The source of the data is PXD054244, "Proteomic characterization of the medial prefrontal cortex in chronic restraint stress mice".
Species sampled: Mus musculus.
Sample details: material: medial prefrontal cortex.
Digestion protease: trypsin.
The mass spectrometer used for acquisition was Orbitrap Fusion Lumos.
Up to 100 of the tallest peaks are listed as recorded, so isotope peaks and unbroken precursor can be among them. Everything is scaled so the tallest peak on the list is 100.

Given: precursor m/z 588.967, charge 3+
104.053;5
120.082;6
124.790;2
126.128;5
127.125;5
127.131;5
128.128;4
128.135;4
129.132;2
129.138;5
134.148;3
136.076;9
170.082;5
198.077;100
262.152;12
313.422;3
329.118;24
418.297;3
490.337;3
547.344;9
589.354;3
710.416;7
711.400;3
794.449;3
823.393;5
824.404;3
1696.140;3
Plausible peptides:
1. [TMTpro]-LEYTMDALFDSR [90%]
Mods: a TMTpro tag on the N-terminus; Molecular formula: C72[13C]7H122N16[15N]2O25S; Monoisotopic mass: 1763.8725 Da; Intensity explained: 38%; Backbone bonds with an ion: 5 of 11; Protein: Cadherin EGF LAG seven-pass G-type receptor 2 (Celsr2, Q9R0M0); Measured neutral mass: 1763.879 Da; Residues whose order the peaks leave open: T4-M5, D6-D10, S11-R12
Matched peaks: 104.053 [imm M] | 120.082 [imm F] | 126.128 [reporter ion] | 127.125 [reporter ion] | 127.131 [reporter ion] | 128.128 [reporter ion] | 128.135 [reporter ion] | 129.132 [reporter ion] | 129.138 [reporter ion] | 134.148 [reporter ion] | 136.076 [imm Y] | 262.152 [y2] | 418.297 [b1] | 547.344 [b2] | 710.416 [b3] | 823.393 [y7] | 824.404 [y7 M+1]